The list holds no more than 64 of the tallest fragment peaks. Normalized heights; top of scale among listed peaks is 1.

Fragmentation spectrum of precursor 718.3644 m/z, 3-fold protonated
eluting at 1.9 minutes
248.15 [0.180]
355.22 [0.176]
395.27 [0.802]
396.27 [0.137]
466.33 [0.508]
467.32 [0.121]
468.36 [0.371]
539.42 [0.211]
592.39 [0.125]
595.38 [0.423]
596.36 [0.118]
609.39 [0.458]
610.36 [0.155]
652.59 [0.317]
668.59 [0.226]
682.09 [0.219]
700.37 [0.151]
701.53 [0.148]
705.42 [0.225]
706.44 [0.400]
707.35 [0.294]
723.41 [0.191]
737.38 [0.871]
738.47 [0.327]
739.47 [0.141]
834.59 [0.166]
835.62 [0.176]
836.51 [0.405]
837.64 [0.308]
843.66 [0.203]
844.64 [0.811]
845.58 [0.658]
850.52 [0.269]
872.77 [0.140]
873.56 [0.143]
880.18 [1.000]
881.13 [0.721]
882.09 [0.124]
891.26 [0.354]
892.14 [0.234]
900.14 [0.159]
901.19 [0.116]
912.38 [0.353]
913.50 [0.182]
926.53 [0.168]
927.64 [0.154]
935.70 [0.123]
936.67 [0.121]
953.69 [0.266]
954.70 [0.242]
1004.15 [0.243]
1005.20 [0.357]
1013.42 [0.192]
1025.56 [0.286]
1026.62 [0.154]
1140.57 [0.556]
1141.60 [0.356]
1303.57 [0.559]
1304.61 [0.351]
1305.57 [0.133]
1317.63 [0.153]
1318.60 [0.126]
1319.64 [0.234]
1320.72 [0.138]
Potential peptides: {"LGLALAEDEIDYLQE(me)AFTK": 0.75}
Precursor neutral mass: 2152.071 Da
Fragment matches: b16++ 880.18; y6 737.38; b15++ 844.64; y3 395.27; b12 1303.57; b11 1140.57; y4 466.33; y5 609.39; b5 468.36; b11 isotope 1141.60; b9 912.38; b12 isotope 1304.61; y6 isotope 738.47; b12++ 652.59; b10 1025.56; y7 850.52; b17++ 953.69; b18++ 1004.15; b6 539.42; y14++ 843.66; y8 1013.42; b9 isotope 913.50; y2 248.15; b15-H2O++ 835.62; b4 355.22; y16-H2O++ 926.53; y14-H2O++ 834.59; y15++ 900.14; y5 isotope 610.36; b10 isotope 1026.62; y3 isotope 396.27; y5-NH3 592.39; y16++ 935.70; y4 isotope 467.32

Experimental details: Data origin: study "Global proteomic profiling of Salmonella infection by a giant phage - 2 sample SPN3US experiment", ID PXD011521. The study profiles the proteome of Salmonella enterica serovar Typhimurium cells infected with the giant phage SPN3US. It compares them with an uninfected culture at 20 minutes post infection. Each sample's gel lane was cut into six slices that were analysed separately. Peptides were generated by digestion with trypsin. Instrument = LTQ Orbitrap Velos. Fragment masses are of low resolution, good to about 0.5 m/z.